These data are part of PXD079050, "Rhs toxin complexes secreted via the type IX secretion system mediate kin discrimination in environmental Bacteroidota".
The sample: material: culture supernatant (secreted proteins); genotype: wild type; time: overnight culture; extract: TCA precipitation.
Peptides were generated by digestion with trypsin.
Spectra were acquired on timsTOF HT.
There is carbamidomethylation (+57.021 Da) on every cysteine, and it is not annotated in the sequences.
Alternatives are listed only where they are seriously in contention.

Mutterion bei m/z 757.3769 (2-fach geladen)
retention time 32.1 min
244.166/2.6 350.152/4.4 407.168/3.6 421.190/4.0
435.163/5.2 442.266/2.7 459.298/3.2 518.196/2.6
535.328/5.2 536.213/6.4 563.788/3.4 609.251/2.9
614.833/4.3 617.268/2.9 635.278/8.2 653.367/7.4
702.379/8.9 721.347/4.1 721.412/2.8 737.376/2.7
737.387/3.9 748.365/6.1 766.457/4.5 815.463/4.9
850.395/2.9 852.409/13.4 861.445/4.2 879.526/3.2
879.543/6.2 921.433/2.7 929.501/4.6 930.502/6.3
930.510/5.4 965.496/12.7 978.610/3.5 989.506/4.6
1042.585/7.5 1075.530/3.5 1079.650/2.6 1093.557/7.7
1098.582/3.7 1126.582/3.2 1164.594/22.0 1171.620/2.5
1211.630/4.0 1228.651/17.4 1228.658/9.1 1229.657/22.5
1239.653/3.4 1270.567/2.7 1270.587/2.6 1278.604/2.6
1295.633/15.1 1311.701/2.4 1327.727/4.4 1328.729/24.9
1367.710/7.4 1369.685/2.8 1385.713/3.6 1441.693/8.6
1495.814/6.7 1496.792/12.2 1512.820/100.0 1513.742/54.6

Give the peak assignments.
mz,ion
244.17,y2
535.33,y4
737.39,y6
852.41,y7
965.50,y8
1093.56,y9
1164.59,y10
1295.63,y11
350.15,b3
421.19,b4
1270.59,b11
1075.53,y9-H2O
1278.60,y11-NH3
748.37,p-H2O++
1513.74,p

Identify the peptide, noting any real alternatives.
AFMAQLDSDKYPK
Certainty: 99%
Likely also present: ALVGELNINESKPK (2+, m/z 756.41): y4 459.30, y6 702.38, y7 815.46, y11 1228.66, y12 1327.73